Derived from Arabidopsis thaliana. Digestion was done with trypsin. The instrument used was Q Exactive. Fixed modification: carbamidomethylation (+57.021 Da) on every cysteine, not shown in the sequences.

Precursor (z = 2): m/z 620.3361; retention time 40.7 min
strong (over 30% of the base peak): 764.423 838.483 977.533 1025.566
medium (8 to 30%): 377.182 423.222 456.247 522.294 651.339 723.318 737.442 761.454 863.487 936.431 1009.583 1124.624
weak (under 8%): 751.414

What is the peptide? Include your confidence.
#1 YVNVIEVFEK - 99%

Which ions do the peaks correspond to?
423.22 y3, 522.29 y4, 651.34 y5, 764.42 y6, 863.49 y7, 977.53 y8, 377.18 b3, 456.25 int(NVIE)

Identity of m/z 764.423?
The peak at m/z 764.423 belongs to y6, i.e. the last 6 residues (IEVFEK), charge 1+.

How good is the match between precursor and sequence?
The expected m/z is 620.3346, making the error +2.4 ppm.

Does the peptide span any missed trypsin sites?
Count: 0.

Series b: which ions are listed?
b3.